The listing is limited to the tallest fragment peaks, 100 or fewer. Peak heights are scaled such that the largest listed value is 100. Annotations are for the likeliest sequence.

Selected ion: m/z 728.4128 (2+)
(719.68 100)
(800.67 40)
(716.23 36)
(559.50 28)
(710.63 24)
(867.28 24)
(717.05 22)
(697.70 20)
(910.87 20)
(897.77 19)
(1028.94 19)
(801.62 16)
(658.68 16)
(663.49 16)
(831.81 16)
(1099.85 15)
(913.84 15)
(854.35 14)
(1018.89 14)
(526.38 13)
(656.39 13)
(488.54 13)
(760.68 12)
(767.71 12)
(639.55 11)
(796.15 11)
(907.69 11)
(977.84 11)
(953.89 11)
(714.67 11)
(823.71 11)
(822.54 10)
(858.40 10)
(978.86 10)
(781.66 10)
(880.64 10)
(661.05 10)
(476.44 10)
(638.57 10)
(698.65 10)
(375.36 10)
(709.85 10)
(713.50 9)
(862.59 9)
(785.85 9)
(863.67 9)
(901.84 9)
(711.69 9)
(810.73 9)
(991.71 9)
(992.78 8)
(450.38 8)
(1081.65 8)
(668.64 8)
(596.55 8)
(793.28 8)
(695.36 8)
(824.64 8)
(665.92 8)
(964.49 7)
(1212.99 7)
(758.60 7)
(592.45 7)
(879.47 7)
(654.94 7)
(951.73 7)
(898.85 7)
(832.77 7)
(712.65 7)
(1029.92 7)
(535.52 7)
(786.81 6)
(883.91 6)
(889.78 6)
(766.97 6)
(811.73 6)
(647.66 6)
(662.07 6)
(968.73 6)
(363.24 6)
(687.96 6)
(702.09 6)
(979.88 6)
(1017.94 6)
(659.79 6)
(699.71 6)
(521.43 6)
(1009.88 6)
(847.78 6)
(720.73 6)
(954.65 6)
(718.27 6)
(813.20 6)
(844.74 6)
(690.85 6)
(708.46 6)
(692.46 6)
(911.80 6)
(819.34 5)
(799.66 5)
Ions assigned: y3+ +SLR = 375.36, y4+ +L = 488.54, y5+ +A = 559.50, y6+ +V = 658.68, y8+ +AA = 800.67, y9+ +I = 913.84, y10+ +D = 1028.94, y11+ +A = 1099.85, y12+ +L = 1212.99, b6+ = 656.39, b9+ +AAV = 897.77, b10+ +A = 968.73, b11+ +L = 1081.65, b5-NH3+ = 526.38, b6-H2O+ = 638.57, b6-NH3+ = 639.55, b7-NH3+ = 710.63, b8-NH3+ = 781.66, b9-NH3+ = 880.64, b10-NH3+ = 951.73, parent-H2O++ = 719.68, y6+ 13C = 659.79, b7-NH3+ 13C = 711.69, y8+ 13C = 801.62, b9+ 13C = 898.85, y10+ 13C = 1029.92
Peptide: QDLADIAAVALSLR (99%)
Theoretical neutral mass: 1454.8093 Da
Error: +1.2 ppm
Share of listed intensity explained: 39%
Bonds covered: 9 of 13
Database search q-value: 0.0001
Measured neutral mass: 1454.811 Da

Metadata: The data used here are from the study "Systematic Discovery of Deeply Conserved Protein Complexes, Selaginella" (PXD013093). Origin (species): Selaginella moellendorffii. Sample details: run type: fraction series; material: green tissue; extract: native protein extract, size exclusion chromatography; fraction: SEC fraction 20. The peptides come from proteins digested with trypsin. Mass spectrometer: Orbitrap Fusion Lumos. Fragments were measured at unit resolution, so match them within 0.5 m/z.